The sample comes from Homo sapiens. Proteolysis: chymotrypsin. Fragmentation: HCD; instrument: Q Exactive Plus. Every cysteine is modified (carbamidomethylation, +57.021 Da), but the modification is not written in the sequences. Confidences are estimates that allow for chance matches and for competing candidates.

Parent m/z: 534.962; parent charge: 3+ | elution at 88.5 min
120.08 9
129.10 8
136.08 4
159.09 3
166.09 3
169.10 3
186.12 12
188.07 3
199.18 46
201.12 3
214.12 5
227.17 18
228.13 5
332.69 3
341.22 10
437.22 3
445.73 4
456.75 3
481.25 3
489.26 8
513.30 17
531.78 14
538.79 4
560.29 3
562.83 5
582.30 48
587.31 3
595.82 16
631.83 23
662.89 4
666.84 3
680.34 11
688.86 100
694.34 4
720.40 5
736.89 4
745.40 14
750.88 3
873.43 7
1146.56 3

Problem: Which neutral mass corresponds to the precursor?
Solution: Computed: 1601.864 Da. Method: (m/z − 1.00728) × 3.

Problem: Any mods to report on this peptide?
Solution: No reportable modification.

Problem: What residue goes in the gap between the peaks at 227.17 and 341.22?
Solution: Gap of 114.05 observed, consistent with residue mass 114.04 for asparagine (N).

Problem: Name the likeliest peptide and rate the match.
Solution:
1. LLNVTTAPEFRRW: 99%

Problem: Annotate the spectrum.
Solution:
332.69	y4++
445.73	y6++
481.25	y7++
531.78	y8++
582.30	y9++
631.83	y10++
688.86	y11++
745.40	y12++
227.17	b2+
341.22	b3+
873.43	y6-NH3+
437.22	y6-NH3++
1146.56	y9-NH3+
680.34	y11-NH3++
736.89	y12-NH3++
199.18	a2+
169.10	int(AP)
186.12	int(NV-CO)
201.12	int(VT)
214.12	int(NV)
228.13	int(LN)
120.08	imm. F
159.09	imm. W

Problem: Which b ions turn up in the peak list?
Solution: b2 and b3.

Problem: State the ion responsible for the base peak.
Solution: m/z 688.86 is labelled y11++, which refers to the last 11 residues (NVTTAPEFRRW), charge 2+.

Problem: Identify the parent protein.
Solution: Cytochrome b-c1 complex subunit 2, mitochondrial (UQCRC2, P22695), residues 137 to 149.

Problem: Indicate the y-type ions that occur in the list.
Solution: y4, y6, y7, y8, y9, y10, y11 and y12.